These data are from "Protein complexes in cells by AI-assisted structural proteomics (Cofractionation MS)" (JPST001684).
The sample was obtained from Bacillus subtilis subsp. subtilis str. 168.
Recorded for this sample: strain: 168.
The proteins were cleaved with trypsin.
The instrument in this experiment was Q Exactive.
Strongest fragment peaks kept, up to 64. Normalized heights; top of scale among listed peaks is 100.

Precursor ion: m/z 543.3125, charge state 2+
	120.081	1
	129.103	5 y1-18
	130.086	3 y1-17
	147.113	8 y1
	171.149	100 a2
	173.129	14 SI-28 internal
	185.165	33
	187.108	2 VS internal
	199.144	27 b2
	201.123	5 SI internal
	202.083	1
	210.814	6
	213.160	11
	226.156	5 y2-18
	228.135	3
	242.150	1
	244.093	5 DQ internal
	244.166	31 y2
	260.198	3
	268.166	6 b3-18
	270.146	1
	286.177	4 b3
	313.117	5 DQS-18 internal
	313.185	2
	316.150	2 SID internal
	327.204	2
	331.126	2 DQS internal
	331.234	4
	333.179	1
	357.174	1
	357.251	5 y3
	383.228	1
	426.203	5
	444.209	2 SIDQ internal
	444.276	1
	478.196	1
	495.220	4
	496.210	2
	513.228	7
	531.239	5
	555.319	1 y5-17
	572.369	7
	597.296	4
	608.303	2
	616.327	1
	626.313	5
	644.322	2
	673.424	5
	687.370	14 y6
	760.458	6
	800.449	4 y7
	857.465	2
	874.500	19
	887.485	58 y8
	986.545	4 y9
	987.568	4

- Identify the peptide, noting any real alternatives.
  1. VVSIDQSLPK (99%)

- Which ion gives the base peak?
  What appears at m/z 171.149 is a2, namely the first 2 residues (VV), charge 1+, minus CO.

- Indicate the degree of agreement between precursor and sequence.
  Expected m/z 543.3137; deviation -2.2 ppm.

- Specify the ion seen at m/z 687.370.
  The signal at m/z 687.370 corresponds to y6, namely the last 6 residues (DQSLPK), charge 1+.

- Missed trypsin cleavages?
  No missed sites.